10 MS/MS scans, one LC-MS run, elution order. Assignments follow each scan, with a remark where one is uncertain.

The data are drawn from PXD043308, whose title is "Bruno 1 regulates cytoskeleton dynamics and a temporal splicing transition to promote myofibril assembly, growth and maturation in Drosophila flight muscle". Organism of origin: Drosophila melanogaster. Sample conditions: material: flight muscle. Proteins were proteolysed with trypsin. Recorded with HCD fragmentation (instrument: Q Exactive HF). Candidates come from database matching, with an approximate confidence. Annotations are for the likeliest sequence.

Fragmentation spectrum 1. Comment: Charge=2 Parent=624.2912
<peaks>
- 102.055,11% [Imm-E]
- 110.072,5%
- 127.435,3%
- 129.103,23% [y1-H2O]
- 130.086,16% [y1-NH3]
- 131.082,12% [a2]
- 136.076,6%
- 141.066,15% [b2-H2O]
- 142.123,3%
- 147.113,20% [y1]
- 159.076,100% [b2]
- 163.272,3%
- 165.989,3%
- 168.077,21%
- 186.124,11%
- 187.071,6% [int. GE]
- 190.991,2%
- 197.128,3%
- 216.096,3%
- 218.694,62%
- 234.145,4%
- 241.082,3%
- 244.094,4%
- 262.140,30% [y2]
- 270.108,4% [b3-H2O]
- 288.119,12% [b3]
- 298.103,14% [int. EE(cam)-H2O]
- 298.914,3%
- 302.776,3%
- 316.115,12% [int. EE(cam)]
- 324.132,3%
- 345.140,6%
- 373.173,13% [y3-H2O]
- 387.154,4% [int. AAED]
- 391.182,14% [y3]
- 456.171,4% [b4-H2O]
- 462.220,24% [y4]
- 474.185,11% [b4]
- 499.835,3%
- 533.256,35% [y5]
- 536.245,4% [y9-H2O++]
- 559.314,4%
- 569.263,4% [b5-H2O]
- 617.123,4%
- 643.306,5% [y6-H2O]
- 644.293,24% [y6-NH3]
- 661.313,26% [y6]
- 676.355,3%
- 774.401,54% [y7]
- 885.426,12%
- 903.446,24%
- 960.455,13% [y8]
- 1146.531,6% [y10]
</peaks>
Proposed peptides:
1. TGEE(cam)LQAAEDK (weak, 40%)
2. TGE(cam)ELQAAEDK (very weak, 35%)
Too few site-determining ions to place the modification firmly.

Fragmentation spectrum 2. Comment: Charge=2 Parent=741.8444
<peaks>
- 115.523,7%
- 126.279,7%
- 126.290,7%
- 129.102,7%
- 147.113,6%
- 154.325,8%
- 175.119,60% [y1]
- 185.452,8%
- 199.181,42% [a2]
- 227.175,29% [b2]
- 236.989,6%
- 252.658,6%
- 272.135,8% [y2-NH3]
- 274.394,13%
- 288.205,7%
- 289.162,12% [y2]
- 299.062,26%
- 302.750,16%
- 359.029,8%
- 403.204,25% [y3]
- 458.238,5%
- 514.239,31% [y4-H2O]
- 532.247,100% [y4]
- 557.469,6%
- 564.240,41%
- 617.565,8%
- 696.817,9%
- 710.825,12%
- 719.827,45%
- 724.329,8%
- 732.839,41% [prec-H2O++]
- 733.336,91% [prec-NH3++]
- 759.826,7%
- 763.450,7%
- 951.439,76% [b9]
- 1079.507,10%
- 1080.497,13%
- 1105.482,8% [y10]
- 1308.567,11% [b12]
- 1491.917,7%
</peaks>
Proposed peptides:
1. LLEATQSADENNR and a sodium ion in place of a proton (+21.982 Da), position not fixed by the fragments (strong, 90%)

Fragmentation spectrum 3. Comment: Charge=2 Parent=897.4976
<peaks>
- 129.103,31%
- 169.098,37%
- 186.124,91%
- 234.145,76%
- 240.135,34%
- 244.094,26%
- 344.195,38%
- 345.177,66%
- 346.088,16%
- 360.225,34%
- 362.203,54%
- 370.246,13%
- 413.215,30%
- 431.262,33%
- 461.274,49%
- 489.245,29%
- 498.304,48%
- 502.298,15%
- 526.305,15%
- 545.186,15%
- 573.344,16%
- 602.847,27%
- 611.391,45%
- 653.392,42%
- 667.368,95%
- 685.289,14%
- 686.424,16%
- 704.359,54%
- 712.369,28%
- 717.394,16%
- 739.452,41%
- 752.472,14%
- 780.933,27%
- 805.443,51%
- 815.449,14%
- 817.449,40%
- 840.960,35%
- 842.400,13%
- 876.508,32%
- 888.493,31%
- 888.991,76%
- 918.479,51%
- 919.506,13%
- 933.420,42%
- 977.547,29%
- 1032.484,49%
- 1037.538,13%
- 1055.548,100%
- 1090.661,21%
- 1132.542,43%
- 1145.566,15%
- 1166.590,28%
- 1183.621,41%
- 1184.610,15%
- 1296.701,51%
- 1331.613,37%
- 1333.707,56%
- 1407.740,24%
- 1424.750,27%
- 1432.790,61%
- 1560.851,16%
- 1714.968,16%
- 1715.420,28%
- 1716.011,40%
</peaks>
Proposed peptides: none found

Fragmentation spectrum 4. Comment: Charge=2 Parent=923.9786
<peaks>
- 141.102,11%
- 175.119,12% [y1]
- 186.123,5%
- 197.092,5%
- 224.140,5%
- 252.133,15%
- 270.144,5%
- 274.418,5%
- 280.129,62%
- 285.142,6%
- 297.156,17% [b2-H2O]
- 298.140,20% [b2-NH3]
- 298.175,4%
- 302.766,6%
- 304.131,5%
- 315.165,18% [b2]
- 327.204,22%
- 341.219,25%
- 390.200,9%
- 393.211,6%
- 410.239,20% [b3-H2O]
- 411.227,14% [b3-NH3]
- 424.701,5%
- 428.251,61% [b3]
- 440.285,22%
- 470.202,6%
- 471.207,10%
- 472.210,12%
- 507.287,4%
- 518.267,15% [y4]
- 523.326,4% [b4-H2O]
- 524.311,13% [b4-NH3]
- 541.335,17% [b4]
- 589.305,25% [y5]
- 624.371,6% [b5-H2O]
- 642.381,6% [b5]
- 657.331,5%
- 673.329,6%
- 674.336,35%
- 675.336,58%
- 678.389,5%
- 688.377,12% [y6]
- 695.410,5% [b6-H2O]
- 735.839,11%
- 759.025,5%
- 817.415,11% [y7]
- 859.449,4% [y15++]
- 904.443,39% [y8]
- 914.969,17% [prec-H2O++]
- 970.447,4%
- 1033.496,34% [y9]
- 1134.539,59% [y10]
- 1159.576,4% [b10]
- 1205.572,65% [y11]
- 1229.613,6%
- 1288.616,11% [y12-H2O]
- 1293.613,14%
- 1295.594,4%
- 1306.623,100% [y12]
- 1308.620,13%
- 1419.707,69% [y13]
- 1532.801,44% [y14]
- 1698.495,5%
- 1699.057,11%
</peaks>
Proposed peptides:
1. EK(cam)LLTATESEVATQNR (weak, 50%)
2. (cam)-EKLLTATESEVATQNR (very weak, 20%)
Too few site-determining ions to place the modification firmly.

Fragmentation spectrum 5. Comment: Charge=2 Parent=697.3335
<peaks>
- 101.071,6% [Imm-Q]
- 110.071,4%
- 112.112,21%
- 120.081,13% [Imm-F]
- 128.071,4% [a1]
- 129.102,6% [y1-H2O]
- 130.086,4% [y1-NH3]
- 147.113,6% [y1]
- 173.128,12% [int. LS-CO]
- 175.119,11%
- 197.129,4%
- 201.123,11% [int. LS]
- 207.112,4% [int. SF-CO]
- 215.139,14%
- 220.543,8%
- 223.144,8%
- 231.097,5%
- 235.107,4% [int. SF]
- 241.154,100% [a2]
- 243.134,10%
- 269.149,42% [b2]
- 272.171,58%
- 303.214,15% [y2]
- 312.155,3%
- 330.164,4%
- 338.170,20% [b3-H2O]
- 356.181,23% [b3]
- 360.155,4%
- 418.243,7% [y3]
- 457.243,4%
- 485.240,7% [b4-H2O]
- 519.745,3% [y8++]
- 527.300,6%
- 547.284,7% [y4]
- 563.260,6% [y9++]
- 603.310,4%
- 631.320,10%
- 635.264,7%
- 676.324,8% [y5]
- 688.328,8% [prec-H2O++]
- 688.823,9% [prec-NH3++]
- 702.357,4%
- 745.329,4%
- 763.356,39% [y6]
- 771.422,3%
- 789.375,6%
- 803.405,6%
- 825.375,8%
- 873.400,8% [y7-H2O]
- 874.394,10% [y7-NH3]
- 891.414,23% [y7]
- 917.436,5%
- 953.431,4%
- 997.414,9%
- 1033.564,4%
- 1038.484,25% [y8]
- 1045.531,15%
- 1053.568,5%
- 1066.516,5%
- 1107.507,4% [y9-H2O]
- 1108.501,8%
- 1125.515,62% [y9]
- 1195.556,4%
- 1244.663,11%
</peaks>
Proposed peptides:
1. (+26)-ELSFQSEEDRK (strong, 85%)

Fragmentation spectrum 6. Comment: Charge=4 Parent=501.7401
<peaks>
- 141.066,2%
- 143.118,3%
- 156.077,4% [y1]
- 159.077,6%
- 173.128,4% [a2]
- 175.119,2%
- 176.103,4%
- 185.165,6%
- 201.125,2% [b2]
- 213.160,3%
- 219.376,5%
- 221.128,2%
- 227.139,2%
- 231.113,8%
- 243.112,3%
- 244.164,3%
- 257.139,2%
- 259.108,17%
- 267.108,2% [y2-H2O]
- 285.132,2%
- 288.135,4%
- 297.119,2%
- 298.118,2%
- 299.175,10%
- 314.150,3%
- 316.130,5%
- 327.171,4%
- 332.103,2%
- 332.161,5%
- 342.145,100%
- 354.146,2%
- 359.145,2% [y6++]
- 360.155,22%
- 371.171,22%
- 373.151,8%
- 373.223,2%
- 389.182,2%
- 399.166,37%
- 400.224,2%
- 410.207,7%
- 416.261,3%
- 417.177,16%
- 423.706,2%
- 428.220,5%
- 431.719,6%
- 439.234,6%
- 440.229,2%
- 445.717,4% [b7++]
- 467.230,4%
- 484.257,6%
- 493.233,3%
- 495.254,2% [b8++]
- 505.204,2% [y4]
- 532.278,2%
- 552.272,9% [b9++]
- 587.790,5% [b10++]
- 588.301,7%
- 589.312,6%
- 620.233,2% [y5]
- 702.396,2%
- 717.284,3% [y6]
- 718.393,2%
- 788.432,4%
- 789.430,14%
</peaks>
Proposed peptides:
1. SLFHNPH(cam)VNALPDGYEH (very weak, 20%)
2. SLFH(cam)NPHVNALPDGYEH (very weak, 15%)
Too few site-determining ions to place the modification firmly.

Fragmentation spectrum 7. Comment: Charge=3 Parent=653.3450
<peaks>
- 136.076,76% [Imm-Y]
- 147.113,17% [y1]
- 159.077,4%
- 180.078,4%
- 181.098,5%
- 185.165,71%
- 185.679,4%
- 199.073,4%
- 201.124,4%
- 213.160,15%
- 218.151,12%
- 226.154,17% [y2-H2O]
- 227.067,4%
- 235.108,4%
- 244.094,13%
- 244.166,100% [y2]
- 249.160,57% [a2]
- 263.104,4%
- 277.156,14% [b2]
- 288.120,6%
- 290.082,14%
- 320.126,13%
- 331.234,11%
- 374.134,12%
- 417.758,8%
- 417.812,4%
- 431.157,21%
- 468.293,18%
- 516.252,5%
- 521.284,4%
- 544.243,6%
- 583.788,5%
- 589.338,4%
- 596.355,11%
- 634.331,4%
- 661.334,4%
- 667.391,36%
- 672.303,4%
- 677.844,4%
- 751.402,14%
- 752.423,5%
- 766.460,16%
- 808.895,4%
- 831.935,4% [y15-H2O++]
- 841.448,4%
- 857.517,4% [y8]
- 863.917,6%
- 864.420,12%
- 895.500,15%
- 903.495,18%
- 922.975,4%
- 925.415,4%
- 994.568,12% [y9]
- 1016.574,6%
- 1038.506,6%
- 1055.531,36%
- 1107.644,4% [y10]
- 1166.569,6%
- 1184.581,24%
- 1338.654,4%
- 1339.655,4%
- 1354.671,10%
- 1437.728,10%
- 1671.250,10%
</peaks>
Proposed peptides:
1. IYC(cam)EGNLLHTIQTAVPK with an M+1 precursor (very weak, 35%)
2. IYC(cam)EGN(deam)LLHTIQTAVPK (very weak, 25%)
The extra dalton could be deamidation or an isotope peak.

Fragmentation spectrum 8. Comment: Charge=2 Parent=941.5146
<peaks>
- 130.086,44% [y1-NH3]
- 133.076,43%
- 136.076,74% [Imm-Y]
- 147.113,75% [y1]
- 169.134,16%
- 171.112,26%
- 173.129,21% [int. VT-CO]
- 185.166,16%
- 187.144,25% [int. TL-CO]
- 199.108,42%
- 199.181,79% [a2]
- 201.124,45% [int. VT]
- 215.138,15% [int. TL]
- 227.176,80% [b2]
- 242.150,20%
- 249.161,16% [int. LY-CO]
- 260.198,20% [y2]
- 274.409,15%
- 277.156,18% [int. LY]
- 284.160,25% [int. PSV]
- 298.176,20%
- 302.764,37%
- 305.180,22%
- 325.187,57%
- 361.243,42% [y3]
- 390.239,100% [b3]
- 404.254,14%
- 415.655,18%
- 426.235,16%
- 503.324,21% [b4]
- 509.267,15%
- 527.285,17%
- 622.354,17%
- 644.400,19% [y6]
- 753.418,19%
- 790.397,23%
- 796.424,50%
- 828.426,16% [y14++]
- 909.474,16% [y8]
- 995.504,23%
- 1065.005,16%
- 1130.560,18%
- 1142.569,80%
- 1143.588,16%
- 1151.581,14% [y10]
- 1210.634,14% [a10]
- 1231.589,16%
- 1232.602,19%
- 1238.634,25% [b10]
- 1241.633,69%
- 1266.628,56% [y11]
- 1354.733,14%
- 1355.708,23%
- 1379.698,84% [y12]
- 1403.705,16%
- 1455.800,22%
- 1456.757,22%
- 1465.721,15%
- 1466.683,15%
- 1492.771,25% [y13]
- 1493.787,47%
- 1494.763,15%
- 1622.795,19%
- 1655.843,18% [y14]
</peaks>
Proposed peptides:
1. LLYLLDEINEPSVTLK + a sodium ion in place of a proton (+21.982 Da) (site open) (strong, 90%)

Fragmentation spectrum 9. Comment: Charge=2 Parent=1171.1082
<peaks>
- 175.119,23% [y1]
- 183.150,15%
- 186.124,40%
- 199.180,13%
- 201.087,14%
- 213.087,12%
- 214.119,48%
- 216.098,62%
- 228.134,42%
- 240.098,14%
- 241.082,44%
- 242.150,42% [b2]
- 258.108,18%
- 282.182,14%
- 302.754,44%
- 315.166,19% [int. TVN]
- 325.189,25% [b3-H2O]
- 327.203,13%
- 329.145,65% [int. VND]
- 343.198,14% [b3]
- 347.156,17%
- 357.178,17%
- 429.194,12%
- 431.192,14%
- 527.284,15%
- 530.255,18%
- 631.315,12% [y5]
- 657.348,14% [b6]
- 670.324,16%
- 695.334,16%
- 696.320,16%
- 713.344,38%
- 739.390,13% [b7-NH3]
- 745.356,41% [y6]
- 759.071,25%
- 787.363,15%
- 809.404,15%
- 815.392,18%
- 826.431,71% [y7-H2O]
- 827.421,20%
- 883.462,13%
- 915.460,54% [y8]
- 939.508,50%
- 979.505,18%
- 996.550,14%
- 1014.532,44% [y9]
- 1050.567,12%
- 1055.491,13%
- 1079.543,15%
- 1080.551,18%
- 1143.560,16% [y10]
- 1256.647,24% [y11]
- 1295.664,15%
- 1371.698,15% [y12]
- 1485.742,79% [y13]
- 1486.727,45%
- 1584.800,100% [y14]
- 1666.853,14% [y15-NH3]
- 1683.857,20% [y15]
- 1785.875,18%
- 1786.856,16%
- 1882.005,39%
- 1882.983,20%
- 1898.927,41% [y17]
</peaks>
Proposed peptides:
1. LQTVNTVVNDLEVAVNNLNDR with an M+1 precursor (moderate, 80%)
2. LQTVN(deam)TVVNDLEVAVNNLNDR (very weak, 15%)
The extra dalton could be deamidation or an isotope peak.

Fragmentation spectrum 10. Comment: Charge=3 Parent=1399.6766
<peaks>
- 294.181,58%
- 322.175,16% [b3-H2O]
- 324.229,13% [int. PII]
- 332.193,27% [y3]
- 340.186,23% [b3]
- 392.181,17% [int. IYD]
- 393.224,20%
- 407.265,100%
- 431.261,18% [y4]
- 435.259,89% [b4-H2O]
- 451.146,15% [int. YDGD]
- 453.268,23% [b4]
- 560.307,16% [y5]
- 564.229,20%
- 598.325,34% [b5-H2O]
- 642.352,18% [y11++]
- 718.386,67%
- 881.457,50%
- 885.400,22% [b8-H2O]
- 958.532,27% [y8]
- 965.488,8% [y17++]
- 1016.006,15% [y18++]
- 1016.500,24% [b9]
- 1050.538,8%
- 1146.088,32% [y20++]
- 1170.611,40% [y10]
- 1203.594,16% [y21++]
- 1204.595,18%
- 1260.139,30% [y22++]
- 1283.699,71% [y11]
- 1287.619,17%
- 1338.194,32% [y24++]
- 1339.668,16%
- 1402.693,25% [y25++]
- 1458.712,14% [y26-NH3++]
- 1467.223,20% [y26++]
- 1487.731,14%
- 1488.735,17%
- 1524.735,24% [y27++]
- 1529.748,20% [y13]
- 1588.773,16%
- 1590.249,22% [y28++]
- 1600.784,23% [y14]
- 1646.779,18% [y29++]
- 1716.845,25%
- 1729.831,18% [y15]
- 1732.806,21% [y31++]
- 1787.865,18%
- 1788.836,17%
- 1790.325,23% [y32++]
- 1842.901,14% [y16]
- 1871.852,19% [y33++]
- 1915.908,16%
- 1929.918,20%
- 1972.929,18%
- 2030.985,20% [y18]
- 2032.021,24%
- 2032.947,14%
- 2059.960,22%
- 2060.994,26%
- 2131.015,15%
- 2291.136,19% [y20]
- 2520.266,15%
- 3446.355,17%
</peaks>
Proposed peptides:
1. EPIIYDGDLMDEEGVLDFLTSLEAMDLPDRIEEVNAK with an M+2 precursor (very strong, 99%)